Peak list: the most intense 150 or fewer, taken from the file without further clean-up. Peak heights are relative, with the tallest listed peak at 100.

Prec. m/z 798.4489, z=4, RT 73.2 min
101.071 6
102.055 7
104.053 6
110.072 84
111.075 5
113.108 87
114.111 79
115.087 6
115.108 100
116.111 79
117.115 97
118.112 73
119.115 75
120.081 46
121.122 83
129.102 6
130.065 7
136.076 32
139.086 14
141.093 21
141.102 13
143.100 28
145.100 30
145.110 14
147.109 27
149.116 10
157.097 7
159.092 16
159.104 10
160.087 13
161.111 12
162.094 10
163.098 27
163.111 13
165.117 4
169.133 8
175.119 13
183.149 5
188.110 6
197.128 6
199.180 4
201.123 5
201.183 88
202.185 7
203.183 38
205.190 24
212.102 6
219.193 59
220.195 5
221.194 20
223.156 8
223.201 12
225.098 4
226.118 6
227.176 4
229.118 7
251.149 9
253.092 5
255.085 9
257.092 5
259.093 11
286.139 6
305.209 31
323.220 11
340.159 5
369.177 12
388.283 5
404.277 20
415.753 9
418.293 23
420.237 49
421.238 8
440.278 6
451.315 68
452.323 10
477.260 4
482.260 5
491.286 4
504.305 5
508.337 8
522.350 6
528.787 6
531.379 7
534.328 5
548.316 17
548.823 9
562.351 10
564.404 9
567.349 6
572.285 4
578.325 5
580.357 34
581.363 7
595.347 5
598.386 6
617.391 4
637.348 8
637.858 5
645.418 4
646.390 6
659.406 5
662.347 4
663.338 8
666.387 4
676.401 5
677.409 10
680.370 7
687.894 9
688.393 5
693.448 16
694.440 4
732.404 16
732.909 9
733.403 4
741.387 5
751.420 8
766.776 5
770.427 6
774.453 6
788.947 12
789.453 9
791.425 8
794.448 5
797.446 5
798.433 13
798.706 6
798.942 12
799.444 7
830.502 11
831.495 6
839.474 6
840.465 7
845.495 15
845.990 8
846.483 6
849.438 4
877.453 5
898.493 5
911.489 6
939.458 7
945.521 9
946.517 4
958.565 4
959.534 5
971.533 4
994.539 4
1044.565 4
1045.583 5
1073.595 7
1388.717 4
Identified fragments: 451.315 [y1+ +K(itraq8)]; 580.357 [y2+ +E]; 693.448 [y3+ +I]; 830.502 [y4+ +H]; 415.753 [y4++]; 945.521 [y5+ +D]; 1073.595 [y6+ +Q]; 637.348 [y8++ +SL]; 1388.717 [y9+ +D]; 751.420 [y10++ +I]; 420.237 [b1+ +(itraq8)-N(deam)]; 477.260 [b2+ +G]; 663.338 [b3+ +W]; 548.316 [b4++ +K(itraq8)]; 646.390 [b6++ +PV]; 732.404 [b8++ +GD]; 788.947 [b9++ +L]; 845.495 [b10++ +L]; 959.534 [b12++ +ID]; 562.351 [y2-H2O+]; 676.401 [y3-NH3+]; 528.787 [y6-NH3++]; 666.387 [b7-NH3++]; 994.539 [b13-NH3++]; 286.139 [int(GDL)]; 369.177 [int(PVGD)]; 482.260 [int(PVGDL)]; 101.071 [imm(Q)]; 102.055 [imm(E)]; 110.072 [imm(H)]; 159.092 [imm(W)]; 305.209 [tag ion]; 113.108 [reporter]; 114.111 [reporter]; 115.108 [reporter]; 116.111 [reporter]; 117.115 [reporter]; 118.112 [reporter]; 119.115 [reporter]; 121.122 [reporter]; 111.075 [imm(H) isotope]; 421.238 [b1+ isotope]; 548.823 [b4++ isotope]; 581.363 [y2+ isotope]; 732.909 [b8++ isotope]; 789.453 [b9++ isotope]; 845.990 [b10++ isotope]; 946.517 [y5+ isotope]
Proposed peptide: (itraq8)-N(deam)GWK(itraq8)PVGDLLIDSLQDHIEK(itraq8) (confidence 0.99)
Modifications: an iTRAQ 8-plex tag on the N-terminus, deamidation on N1, an iTRAQ 8-plex tag on K4 and an iTRAQ 8-plex tag on K20 | Chemical formula: C123[13C]21H232N35[15N]3O42 | Calculated mass: 3189.7802 Da | Source protein: Utrophin (UTRN, P46939) | Position in protein: 2715-2734 | Precursor neutral mass: 3189.766 Da | Order not shown by the fragments: P5-V6, G7-D8, S13-L14

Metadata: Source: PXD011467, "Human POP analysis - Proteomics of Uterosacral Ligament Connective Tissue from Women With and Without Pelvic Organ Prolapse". The sample comes from Homo sapiens. Sample details: material: uterosacral ligament connective tissue. The digestion used trypsin. Source instrument: Q Exactive.